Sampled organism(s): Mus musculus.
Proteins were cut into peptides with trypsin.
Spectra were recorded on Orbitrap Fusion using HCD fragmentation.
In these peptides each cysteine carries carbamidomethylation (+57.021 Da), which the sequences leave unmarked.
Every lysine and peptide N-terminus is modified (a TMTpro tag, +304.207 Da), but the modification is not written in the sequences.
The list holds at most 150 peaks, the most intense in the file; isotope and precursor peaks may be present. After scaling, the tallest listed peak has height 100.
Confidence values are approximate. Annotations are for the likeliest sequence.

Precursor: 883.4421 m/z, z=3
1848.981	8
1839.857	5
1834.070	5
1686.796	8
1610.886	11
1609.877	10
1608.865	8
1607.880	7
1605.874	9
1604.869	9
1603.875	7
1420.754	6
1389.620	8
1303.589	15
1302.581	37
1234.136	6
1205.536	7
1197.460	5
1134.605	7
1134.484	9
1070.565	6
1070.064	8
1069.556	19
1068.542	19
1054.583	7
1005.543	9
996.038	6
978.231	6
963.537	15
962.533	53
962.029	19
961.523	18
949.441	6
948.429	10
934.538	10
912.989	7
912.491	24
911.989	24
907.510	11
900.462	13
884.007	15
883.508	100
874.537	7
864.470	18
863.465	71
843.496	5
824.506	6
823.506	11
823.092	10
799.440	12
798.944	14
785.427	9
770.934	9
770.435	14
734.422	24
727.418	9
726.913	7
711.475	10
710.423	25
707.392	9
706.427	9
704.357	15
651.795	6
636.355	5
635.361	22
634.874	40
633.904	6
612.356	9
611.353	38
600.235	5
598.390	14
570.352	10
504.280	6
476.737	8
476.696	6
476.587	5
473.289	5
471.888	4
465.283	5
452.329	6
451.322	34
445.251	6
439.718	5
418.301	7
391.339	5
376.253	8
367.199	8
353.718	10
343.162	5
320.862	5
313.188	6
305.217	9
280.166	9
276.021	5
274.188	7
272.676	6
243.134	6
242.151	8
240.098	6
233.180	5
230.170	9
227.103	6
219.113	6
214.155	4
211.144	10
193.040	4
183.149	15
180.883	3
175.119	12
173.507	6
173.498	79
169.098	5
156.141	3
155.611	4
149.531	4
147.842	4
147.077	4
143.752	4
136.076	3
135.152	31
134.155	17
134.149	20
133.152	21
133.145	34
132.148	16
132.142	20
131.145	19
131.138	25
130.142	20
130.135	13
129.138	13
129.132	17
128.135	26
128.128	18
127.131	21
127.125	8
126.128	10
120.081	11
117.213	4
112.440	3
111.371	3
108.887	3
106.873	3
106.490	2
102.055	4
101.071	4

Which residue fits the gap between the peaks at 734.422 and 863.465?
gap=129.043; residue=glutamate (E); residue mass=129.043

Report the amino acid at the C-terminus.
The residue is arginine (R).

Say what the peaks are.
175.119 -> y1 +R | 274.188 -> y2 +V | 504.280 -> y4 +TE | 704.357 -> y6 +AE | 948.429 -> y8 +ED | 1134.484 -> y10 +AD | 1205.536 -> y11 +A | 1302.581 -> y12 +P | 651.795 -> y12++ | 1389.620 -> y13 +S | 1686.796 -> y16 +PLS | 418.301 -> b1 +L | 635.361 -> b3 +CG | 734.422 -> b4 +V | 863.465 -> b5 +E | 962.533 -> b6 +V | 706.427 -> a4 | 934.538 -> a6 | 343.162 -> SSPA internal | 102.055 -> Imm-E | 305.217 -> cleaved tag | 126.128 -> tag reporter | 127.125 -> tag reporter | 127.131 -> tag reporter | 128.128 -> tag reporter | 128.135 -> tag reporter | 129.132 -> tag reporter | 129.138 -> tag reporter | 130.135 -> tag reporter | 130.142 -> tag reporter | 131.138 -> tag reporter | 131.145 -> tag reporter | 132.142 -> tag reporter | 132.148 -> tag reporter | 133.145 -> tag reporter | 133.152 -> tag reporter | 134.149 -> tag reporter | 134.155 -> tag reporter | 135.152 -> tag reporter | 864.470 -> b5 iso1 | 963.537 -> b6 iso1 | 1303.589 -> y12 iso1

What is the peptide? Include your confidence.
LCGVEVPLSSPAADEDAETEVR
Assignment confidence: 99%
Also possible: nothing close

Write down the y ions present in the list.
y1, y2, y4, y6, y8, y10, y11, y12, y13 and y16.

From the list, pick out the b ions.
b1, b3, b4, b5 and b6.